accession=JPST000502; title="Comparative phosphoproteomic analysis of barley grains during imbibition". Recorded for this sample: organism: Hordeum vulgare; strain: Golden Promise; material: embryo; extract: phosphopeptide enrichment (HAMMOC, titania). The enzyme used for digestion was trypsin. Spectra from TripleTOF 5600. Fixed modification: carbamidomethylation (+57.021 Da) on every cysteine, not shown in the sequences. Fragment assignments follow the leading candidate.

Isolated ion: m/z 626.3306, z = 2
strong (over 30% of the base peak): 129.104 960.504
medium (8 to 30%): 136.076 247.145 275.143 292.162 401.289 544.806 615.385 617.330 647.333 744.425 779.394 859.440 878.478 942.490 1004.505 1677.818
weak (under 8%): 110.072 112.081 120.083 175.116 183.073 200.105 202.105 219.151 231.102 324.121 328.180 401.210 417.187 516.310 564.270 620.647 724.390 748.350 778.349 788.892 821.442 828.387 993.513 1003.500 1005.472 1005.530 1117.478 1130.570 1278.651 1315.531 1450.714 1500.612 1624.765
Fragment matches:
136.076  immonium Y
175.116  y1
275.143  b2-NH3
292.162  b2
401.289  y3
417.187  b7-H2O++
516.310  y4
544.806  y9++
615.385  y5
617.330  parent-H2O++
744.425  y6
859.440  y7
942.490  y8-H2O
960.504  y8
Potential peptides: {"YKTDEVDLLR": "almost certain, 99%"}
Modified residues: none; Elemental formula: C55H90N14O19; Explained intensity: 49%; Neutral mass: 1250.647 Da; Order not shown by the fragments: none